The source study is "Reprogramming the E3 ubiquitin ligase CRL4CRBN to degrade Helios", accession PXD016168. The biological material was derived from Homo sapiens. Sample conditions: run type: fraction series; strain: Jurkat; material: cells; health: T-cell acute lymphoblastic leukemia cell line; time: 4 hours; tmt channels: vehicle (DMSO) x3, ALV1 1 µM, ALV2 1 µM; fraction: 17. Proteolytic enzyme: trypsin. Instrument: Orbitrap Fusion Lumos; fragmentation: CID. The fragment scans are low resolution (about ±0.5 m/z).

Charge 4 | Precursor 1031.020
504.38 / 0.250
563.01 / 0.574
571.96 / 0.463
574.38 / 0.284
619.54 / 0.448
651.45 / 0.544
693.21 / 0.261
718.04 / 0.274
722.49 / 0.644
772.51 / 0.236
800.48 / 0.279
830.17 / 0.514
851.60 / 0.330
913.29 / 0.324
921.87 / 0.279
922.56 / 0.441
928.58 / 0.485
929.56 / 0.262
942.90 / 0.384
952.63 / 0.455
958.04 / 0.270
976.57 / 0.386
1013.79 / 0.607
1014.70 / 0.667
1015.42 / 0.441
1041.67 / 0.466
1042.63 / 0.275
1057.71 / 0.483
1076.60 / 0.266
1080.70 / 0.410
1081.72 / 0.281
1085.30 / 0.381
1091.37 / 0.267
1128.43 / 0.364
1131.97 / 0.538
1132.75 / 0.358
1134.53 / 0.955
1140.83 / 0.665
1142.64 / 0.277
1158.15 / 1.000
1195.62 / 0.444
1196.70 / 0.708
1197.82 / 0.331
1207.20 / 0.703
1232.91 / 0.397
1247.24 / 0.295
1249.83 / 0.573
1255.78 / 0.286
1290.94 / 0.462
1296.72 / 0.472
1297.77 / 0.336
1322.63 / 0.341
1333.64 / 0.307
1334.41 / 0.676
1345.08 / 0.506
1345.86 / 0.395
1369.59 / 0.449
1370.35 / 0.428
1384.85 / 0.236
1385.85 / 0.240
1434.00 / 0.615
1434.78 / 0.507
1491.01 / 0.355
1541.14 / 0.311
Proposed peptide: (tmt)-LSSGPEQITLEASSTEGHPGAPSPQHTDQTEAFQK(tmt), probability 99%
PTMs: a TMT 6/10/11-plex tag on the N-terminus and a TMT 6/10/11-plex tag on K35
Formula: C171[13C]8H280N46[15N]2O63
Theoretical neutral mass: 4120.0391 Da
Intensity explained: 41%
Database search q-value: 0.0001
Source protein: Pyridoxal-dependent decarboxylase domain-containing protein 1 (PDXDC1, Q6P996)
Residues: 735-769
Taxon: Homo sapiens
Precursor neutral mass: 4120.051 Da
Order not shown by the fragments: L1-G4, P5-E6, S13-E16, G17-S23, P24-Q25, Q34-K35
Annotated peaks:
504.38 y2
651.45 y3
722.49 y4
851.60 y5
952.63 y6
1080.70 y7
1195.62 y8
1296.72 y9
830.17 y12^2
1131.97 y19^2
1333.64 y23^2
1369.59 y24^2
1434.00 y25^2
1541.14 y27^2
574.38 b4
800.48 b6
928.58 b7
1041.67 b8
1142.64 b9
1255.78 b10
1384.85 b11
693.21 b11^2
1345.08 b25^2
976.57 b27^3
929.56 b7+i
1042.63 b8+i
1081.72 y7+i
1297.77 y9+i
1385.85 b11+i